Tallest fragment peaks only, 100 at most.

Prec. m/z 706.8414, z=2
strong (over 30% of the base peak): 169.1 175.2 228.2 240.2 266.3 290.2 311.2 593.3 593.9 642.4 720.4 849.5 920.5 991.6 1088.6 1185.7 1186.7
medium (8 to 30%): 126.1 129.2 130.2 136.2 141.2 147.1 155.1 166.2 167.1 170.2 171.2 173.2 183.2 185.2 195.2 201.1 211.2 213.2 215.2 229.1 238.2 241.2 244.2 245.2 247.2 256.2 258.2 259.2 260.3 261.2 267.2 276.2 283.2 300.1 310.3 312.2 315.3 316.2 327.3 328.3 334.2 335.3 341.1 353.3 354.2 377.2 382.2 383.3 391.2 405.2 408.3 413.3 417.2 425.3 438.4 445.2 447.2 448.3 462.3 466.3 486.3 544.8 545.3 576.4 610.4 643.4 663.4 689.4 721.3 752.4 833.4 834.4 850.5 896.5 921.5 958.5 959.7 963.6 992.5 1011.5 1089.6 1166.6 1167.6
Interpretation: VQPPASIGSGGGDDR [confident, 99%]
Formula: C57H93N19O23
Precursor error: -0.7 ppm
Protein: ATPase family AAA domain-containing protein 3A homolog (551329, A0A7M7GJ41)
Protein positions: 19-33
Protein's organism: Apis mellifera
Termini: one end was not made by the enzyme
Order not fixed by the main ion series: V1-Q2
Ion assignments:
175.2  y1
290.2  y2
405.2  y3
462.3  y4
576.4  y6
663.4  y7
720.4  y8
833.4  y9
417.2  y9(2+)
920.5  y10
991.6  y11
1088.6  y12
544.8  y12(2+)
1185.7  y13
593.3  y13(2+)
228.2  b2
445.2  y4-NH3
211.2  b2-NH3
721.3  y8 isotope
921.5  y10 isotope
992.5  y11 isotope
1089.6  y12 isotope
1186.7  y13 isotope

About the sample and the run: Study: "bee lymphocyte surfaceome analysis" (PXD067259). This one is from Apis mellifera. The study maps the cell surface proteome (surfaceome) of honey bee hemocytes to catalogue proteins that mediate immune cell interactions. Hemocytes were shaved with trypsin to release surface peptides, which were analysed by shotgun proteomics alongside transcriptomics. Sample conditions: material: hemocytes; extract: cell-surface tryptic shaving peptides. The digest was prepared with trypsin. Setup: Orbitrap Exploris 240, HCD. Fragment tolerance: 0.5 m/z.